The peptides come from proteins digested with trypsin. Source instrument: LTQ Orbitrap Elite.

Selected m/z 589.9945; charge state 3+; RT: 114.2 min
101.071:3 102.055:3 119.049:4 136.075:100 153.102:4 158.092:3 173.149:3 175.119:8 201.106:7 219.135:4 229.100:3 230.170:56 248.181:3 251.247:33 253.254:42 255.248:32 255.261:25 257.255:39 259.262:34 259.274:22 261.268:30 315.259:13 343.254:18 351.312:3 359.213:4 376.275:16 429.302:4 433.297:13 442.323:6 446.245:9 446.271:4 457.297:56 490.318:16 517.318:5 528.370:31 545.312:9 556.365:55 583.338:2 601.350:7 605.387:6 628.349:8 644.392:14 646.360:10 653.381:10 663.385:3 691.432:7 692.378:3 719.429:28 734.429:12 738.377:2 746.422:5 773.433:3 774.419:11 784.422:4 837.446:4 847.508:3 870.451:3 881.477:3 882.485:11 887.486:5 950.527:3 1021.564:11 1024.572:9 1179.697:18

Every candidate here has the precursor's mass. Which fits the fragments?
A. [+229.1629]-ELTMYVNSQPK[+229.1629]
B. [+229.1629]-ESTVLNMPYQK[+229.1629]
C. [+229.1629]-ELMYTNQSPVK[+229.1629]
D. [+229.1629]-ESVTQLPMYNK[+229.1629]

[+229.1629]-ESVTQLPMYNK[+229.1629], listed as D. The b and y ions that match come to 2 for A, 4 for B, 2 for C and 10 for D.

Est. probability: 0.99
Peak annotations: 376.28 y1, 490.32 y2, 653.38 y3, 784.42 y4, 881.48 y5, 359.21 b1, 446.25 b2, 545.31 b3, 646.36 b4, 774.42 b5, 628.35 b4-H2O, 517.32 a3, 746.42 a5, 101.07 immonium Q, 102.06 immonium E, 136.08 immonium Y, 230.17 tag ion
Looks chimeric with: [+229.1629]-LVYELASR/2 at m/z 590.35, with 175.12 y1, 442.32 b2, 446.27 y4, 605.39 b3, 734.43 b4, 738.38 y6, 837.45 y7, 847.51 b5